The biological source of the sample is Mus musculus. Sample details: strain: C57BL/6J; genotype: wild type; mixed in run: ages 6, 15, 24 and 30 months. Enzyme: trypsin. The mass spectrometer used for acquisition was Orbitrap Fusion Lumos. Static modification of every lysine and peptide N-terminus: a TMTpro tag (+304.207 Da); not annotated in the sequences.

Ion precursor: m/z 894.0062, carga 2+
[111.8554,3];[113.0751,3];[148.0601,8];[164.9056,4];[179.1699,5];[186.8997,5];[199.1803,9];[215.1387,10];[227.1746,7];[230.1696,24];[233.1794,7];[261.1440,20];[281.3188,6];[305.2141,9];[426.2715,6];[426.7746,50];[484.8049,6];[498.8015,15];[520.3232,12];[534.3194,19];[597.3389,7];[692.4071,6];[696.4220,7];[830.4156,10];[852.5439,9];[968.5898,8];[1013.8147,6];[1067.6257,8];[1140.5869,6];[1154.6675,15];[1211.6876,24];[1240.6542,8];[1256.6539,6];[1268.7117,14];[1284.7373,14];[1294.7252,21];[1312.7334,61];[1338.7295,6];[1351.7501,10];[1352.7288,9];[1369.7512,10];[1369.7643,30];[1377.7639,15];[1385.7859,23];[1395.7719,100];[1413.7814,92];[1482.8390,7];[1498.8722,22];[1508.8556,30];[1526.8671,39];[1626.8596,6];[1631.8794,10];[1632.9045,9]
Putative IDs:
* KDGSASGTTLLE	99%
Elemental formula: C64[13C]14H133N15[15N]4O27 | Share of listed intensity explained: 60% | Bonds covered: 8 of 11 | Precursor neutral mass: 1785.998 Da | Termini: one end was not made by the enzyme | Residues the ladder does not order: K1-D2, G3-A5
Annotated peaks: {"y1": 148.06, "internal LL-CO": 199.18, "internal TL": 215.14, "internal LL": 227.17, "y2": 261.14, "cleaved tag": 305.21, "b7-H2O^2+": 597.34, "b2": 852.54, "b5": 1067.63, "b6": 1154.67, "b7": 1211.69, "a8": 1284.74, "b8-H2O": 1294.73, "b8": 1312.73, "a9": 1385.79, "b9-H2O": 1395.77, "b9": 1413.78, "a10": 1498.87, "b10-H2O": 1508.86, "b10": 1526.87}